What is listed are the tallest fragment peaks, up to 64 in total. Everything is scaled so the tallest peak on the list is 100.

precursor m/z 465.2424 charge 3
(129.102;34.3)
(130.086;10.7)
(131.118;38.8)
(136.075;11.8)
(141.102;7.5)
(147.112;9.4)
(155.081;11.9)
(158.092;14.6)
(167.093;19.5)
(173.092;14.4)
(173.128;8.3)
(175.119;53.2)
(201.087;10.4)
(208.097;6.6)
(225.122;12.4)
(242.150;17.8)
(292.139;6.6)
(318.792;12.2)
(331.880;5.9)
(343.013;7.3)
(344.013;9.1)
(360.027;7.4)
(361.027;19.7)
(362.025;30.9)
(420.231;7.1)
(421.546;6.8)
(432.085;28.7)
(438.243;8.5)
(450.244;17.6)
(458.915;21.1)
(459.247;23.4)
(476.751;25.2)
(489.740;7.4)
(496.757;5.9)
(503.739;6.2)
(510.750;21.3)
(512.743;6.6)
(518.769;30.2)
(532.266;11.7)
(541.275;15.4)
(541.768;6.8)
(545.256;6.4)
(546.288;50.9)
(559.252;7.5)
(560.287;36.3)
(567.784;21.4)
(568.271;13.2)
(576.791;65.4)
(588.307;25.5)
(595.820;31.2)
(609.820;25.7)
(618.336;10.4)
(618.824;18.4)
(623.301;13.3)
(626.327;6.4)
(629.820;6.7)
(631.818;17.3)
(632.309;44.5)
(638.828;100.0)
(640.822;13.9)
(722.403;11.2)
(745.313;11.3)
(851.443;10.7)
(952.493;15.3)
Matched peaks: 147.11 [y1], 438.24 [y3], 722.40 [y5], 851.44 [y6], 952.49 [y7], 476.75 [y7++], 541.28 [y8++], 576.79 [y9++], 640.82 [y10++], 242.15 [b2], 129.10 [y1-H2O], 130.09 [y1-NH3], 420.23 [y3-H2O], 532.27 [y8-H2O++], 567.78 [y9-H2O++], 568.27 [y9-NH3++], 631.82 [y10-H2O++], 632.31 [y10-NH3++], 225.12 [b2-NH3]
What it could be: {"LQAETEQRPH[+57.0215]K": "fair, 75%"}
Observed mass: 1392.705 Da

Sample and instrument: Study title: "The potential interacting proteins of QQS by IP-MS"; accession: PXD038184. Sample: Arabidopsis thaliana. Conditions of this sample: material: anthers; time: flower stage 12-15; extract: immunoprecipitate. The protease used was trypsin. Instrument used: LTQ. Fragmentation used: HCD.